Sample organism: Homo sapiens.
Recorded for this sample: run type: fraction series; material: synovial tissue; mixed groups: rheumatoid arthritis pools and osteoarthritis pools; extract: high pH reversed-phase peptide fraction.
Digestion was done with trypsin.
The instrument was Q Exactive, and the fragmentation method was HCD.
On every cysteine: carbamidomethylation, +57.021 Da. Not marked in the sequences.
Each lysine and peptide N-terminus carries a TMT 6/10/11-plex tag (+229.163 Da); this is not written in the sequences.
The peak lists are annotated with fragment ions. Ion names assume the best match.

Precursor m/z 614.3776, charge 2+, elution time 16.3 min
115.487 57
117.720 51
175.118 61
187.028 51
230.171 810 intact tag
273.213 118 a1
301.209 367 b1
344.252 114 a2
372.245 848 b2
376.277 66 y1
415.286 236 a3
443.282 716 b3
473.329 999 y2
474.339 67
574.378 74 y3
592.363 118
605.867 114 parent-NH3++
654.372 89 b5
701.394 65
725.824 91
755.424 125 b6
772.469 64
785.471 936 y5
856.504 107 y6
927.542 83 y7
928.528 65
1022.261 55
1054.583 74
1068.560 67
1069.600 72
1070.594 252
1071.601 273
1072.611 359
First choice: AAAPNTPK
Confidence: confident, 99%
Chemical formula: C49[13C]8H96N12[15N]2O15
Theoretical neutral mass: 1226.7389 Da
Error: +1.4 ppm
Matched intensity: 76%
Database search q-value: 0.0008
From protein: Proteoglycan 4 (PRG4, Q92954)
Protein positions: 671-678
Taxon: Homo sapiens
Measured neutral mass: 1226.741 Da